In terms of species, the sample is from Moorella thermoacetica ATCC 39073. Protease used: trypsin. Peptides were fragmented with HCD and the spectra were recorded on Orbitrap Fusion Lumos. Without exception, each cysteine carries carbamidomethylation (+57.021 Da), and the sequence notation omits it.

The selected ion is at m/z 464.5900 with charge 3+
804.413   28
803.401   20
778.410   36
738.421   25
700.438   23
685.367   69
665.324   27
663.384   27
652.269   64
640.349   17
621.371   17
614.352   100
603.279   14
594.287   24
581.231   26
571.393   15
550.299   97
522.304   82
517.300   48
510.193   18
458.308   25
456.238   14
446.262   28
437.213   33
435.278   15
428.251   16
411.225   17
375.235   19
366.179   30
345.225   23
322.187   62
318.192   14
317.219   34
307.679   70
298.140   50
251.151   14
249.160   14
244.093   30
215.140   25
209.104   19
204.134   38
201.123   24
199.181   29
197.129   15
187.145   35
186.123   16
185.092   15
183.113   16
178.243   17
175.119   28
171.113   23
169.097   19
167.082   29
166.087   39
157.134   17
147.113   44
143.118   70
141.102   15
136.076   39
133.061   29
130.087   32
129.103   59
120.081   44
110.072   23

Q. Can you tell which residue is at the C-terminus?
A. Lysine, written K.

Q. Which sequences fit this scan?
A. IAHLDIDPAEIGK, very strong, 99%

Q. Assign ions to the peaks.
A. 147.11 y1 | 204.13 y2 | 317.22 y3 | 446.26 y4 | 517.30 y5 | 614.35 y6 | 307.68 y6++ | 322.19 b3 | 550.30 b5 | 663.38 b6 | 778.41 b7 | 129.10 y1-H2O | 130.09 y1-NH3 | 186.12 y2-H2O | 428.25 y4-H2O | 157.13 a2 | 522.30 a5 | 298.14 PAE internal | 366.18 HLD internal | 411.23 PAEI internal | 437.21 AHLD internal | 110.07 immonium H

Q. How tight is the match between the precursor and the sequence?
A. With a calculated m/z of 464.5892, the error comes to +1.8 ppm.

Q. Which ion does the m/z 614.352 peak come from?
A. The identity of the m/z 614.352 peak is y6: the last 6 residues (PAEIGK), charge 1+.

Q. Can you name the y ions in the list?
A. y1, y2, y3, y4, y5 and y6.